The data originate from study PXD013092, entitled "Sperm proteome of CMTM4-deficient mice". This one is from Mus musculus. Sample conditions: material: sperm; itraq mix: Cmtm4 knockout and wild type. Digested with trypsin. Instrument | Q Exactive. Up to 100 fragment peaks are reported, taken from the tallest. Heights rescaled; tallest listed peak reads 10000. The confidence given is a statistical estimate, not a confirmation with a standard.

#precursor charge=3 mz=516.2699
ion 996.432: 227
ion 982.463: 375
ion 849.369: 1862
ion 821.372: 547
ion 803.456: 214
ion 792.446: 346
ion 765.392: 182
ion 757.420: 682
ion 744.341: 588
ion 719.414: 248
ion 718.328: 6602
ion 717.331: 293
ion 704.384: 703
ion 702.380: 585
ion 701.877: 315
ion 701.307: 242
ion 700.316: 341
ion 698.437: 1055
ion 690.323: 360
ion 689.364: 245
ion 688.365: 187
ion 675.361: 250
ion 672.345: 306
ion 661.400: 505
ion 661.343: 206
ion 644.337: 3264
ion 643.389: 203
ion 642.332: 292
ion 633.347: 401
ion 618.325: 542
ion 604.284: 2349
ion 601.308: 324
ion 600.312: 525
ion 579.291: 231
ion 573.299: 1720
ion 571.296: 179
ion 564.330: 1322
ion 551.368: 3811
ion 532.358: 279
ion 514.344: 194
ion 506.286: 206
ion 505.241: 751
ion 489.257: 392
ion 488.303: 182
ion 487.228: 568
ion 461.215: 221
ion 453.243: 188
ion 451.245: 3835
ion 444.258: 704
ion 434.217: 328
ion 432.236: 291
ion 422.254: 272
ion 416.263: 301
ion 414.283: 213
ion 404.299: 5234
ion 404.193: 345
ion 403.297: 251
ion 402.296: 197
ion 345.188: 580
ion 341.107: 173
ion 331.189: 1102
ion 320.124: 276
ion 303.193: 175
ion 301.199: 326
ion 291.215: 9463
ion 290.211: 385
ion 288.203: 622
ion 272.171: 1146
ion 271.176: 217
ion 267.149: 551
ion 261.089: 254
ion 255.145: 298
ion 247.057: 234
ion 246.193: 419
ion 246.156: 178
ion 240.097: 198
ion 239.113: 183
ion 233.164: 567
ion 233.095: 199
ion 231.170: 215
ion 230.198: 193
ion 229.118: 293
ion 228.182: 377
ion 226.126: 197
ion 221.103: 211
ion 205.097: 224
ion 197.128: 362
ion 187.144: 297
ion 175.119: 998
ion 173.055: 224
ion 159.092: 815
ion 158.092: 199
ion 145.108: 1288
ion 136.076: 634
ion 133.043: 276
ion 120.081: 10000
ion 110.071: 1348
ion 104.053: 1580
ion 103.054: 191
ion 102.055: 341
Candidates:
1. [iTRAQ4plex]-WTGDNMFFIK[iTRAQ4plex] [0.99]
Modifications: an iTRAQ 4-plex tag on the N-terminus and an iTRAQ 4-plex tag on K10; Theoretical neutral mass: 1545.7894 Da; Backbone bonds with an ion: 9 of 9; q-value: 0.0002; Protein: Oxidation resistance protein 1 (Oxr1, Q4KMM3); Protein's organism: Mus musculus
Labelled peaks: {"104.053": "Imm-M", "120.081": "Imm-F", "145.108": "intact tag", "159.092": "Imm-W", "173.055": "internal GD", "291.215": "y1", "303.193": "a1", "331.189": "b1", "404.299": "y2", "432.236": "b2", "489.257": "b3", "551.368": "y3", "604.284": "b4", "698.437": "y4", "700.316": "b5-H2O", "701.307": "b5-NH3", "718.328": "b5", "821.372": "a6", "849.369": "b6", "996.432": "b7"}